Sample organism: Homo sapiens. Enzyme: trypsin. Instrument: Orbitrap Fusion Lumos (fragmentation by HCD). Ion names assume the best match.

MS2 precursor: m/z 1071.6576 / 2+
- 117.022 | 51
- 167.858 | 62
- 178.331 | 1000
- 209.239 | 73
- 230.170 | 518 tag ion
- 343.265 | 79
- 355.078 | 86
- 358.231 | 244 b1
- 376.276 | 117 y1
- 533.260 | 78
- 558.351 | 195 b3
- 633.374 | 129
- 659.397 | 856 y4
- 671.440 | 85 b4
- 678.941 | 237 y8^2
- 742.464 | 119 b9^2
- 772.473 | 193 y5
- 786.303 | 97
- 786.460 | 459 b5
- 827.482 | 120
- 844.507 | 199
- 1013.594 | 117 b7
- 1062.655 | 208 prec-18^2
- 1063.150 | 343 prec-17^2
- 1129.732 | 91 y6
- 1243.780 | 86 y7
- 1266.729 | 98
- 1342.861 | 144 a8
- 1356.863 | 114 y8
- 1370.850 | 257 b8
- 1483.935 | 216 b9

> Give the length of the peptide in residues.
A total of 13 residues.

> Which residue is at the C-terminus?
The residue is lysine (K).

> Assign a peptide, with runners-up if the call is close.
- [+229.1629]-QLSLDINK[+229.1629]LPGEK[+229.1629] (confident)

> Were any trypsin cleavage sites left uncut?
Missed cleavages: 1; C-terminal to K8.

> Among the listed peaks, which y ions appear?
y1, y4, y5, y6, y7 and y8.

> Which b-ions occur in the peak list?
b1, b3, b4, b5, b7, b8 and b9.